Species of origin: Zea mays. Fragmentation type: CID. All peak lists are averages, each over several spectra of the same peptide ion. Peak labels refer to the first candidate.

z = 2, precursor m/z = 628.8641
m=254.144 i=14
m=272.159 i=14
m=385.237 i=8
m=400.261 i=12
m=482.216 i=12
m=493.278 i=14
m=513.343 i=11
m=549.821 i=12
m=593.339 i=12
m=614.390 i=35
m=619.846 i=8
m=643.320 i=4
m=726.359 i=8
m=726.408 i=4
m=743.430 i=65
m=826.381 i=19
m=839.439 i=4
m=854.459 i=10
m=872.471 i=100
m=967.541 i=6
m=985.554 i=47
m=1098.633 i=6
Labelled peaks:
254.144,b3-H2O
272.159,b3
385.237,b4
400.261,y3
493.278,b9 2+
513.343,y4
549.821,y9 2+
593.339,y10 2+
614.390,y5
619.846,p-H2O 2+
643.320,b6
726.359,b7-H2O
726.408,y6-NH3
743.430,y6
839.439,b8-H2O
854.459,y7-H2O
872.471,y7
967.541,b9-H2O
1098.633,y9
Proposed peptide: ASLLEETIKPR, secure, 99%
PTMs: none
Calculated mass: 1255.7136 Da
Bonds covered: 9 of 10
Order not fixed by the main ion series: P10-R11